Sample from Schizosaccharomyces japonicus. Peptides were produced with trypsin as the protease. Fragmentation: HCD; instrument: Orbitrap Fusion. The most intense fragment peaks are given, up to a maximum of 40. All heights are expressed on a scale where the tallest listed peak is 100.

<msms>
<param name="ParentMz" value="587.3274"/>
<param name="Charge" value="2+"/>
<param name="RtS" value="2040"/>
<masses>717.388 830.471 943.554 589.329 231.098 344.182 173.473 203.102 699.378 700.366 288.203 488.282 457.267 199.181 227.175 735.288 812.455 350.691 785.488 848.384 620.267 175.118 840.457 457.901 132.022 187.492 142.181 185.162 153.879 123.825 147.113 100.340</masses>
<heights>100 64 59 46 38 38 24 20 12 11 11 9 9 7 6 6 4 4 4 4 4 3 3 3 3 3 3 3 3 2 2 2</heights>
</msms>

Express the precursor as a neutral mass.
A neutral mass of 1172.640 Da follows from (m/z − 1.00728) × 2.

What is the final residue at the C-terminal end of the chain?
Arginine [R].

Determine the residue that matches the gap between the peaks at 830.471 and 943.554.
They sit 113.083 apart, and that matches leucine or isoleucine (L/I) (residue mass 113.084).

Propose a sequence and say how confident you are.
TELIQTAEIR (99%)

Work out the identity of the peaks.
717.388 y6, 830.471 y7, 943.554 y8, 589.329 y5, 231.098 b2, 344.182 b3, 203.102 a2, 699.378 y6-H2O, 700.366 y6-NH3, 288.203 y2, 488.282 y4, 457.267 b4, 199.181 int. LI-CO, 227.175 int. LI, 812.455 y7-H2O, 175.118 y1

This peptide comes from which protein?
Fatty acid synthase subunit alpha (fas2, B6K892), residues 900 to 909.

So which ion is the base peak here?
The ion at m/z 717.388 is y6, corresponding to the last 6 residues (QTAEIR), charge 1+.

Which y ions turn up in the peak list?
y1, y2, y4, y5, y6, y7 and y8.